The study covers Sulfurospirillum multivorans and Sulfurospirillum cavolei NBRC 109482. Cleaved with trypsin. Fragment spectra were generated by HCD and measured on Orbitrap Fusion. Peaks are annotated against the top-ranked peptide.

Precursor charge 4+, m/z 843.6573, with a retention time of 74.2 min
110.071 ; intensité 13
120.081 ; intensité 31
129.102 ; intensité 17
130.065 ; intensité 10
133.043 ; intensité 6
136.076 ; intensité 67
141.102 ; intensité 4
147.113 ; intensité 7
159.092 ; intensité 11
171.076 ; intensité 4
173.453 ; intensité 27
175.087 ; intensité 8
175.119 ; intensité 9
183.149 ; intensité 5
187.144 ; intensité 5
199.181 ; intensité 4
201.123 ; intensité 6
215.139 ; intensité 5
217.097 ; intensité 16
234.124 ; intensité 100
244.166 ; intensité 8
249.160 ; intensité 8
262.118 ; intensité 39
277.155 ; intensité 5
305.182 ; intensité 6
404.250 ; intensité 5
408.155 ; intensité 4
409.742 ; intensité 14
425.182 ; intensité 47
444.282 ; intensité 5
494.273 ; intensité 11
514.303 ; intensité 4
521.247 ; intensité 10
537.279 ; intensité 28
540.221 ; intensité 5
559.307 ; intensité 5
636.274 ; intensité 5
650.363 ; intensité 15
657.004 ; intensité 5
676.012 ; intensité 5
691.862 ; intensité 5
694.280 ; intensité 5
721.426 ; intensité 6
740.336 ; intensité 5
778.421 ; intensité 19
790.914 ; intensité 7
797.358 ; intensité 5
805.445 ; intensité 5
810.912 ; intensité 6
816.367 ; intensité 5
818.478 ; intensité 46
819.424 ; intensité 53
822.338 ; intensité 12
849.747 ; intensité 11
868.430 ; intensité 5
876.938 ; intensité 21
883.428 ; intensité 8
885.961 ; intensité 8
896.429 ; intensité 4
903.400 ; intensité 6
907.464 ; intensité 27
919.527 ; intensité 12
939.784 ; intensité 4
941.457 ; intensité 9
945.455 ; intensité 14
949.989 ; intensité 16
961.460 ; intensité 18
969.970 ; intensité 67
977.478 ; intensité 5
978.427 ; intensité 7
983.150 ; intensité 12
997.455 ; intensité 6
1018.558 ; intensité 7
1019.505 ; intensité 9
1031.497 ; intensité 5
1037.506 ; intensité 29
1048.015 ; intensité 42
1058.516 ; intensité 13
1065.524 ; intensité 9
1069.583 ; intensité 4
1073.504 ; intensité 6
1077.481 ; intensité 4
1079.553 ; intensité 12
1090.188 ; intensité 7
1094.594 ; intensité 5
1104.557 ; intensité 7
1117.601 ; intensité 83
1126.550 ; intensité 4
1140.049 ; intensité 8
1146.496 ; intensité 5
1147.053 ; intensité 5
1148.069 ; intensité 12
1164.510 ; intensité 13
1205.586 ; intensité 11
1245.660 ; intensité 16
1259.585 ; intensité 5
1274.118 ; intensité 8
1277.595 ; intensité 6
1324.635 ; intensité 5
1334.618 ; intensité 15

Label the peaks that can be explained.
y1 +R 175.119
y4 +SQF 537.279
y5 +L 650.363
y6 +Q 778.421
y7 +E 907.464
y9 +PI 1117.601
y9²⁺ 559.307
y10 +Q 1245.660
y11²⁺ +H 691.862
y13²⁺ +PT 790.914
y14²⁺ +G 819.424
y15²⁺ +D 876.938
y16²⁺ +E 941.457
y17²⁺ +G 969.970
y18²⁺ +V 1019.505
y19²⁺ +G 1048.015
y20²⁺ +I 1104.557
y21²⁺ +S 1148.069
y22²⁺ +D 1205.586
y23²⁺ +H 1274.118
y23³⁺ 849.747
y24²⁺ +T 1324.635
y24³⁺ 883.428
y25³⁺ +W 945.455
y26³⁺ +I 983.150
y27³⁺ +Y 1037.506
b2 +NF 262.118
b3 +Y 425.182
b8 1077.481
b9 +S 1164.510
b10 +I 1277.595
b11 +G 1334.618
y14-NH3²⁺ 810.912
y15-NH3²⁺ 868.430
y17-NH3²⁺ 961.460
b3-NH3 408.155
b9-H2O 1146.496
b10-H2O 1259.585
a2 234.124
int(SI) 201.123
int(YI-CO) 249.160
int(YI) 277.155
int(WTHD) 540.221
imm. H 110.071
imm. F 120.081
imm. Y 136.076
imm. W 159.092

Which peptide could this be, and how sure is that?
NFYIWTHDSIGVGEDGPTHQPIEQLSQFR 0.99

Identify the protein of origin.
Transketolase (SMUL_2669, A0AA86AN61, Sulfurospirillum multivorans), residues 442 to 470.